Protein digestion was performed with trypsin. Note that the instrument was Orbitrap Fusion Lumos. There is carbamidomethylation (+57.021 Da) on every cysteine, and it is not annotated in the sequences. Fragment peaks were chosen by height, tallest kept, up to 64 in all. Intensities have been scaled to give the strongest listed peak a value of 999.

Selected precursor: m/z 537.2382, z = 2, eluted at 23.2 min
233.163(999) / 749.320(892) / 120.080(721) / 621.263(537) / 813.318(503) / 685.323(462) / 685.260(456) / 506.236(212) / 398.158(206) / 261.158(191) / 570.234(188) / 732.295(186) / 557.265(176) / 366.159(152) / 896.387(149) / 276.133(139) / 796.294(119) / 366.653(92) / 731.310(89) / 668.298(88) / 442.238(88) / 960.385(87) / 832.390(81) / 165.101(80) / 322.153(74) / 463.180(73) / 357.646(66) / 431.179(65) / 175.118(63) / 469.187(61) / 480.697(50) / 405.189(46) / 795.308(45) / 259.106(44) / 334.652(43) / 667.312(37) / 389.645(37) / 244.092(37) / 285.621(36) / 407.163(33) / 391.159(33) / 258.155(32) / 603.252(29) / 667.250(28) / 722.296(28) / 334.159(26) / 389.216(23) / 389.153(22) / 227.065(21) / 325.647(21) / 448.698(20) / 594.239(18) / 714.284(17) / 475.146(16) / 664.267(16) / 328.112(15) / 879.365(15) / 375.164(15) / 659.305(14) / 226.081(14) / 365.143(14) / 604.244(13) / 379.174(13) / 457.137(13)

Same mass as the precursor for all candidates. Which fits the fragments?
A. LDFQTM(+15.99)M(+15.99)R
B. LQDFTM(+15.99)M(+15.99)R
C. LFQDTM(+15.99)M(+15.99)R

C; LFQDTM(+15.99)M(+15.99)R. Ion matches (b and y): 7 for A, 7 for B and 12 for C.

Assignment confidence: secure
Interpreted peaks:
a2: 233.163
y6-CH4SO: 749.320
F immonium: 120.080
y5-CH4SO: 621.263
y6: 813.318
y5: 685.260
y4-CH4SO: 506.236
y6-H2O^2+: 398.158
b2: 261.158
y4: 570.234
y7-CH4SO: 896.387
int FQ: 276.133
y6-NH3: 796.294
y7: 960.385
y2: 322.153
y1: 175.118
y3: 469.187
y7^2+: 480.697
y3-CH4SO: 405.189
y6-H2O: 795.308
int QD: 244.092
y4^2+: 285.621
y6^2+: 407.163
int FQD: 391.159
y2-CH4SO: 258.155
y5-H2O: 667.250
b3: 389.216
y7-CH4SO^2+: 448.698
y6-CH4SO^2+: 375.164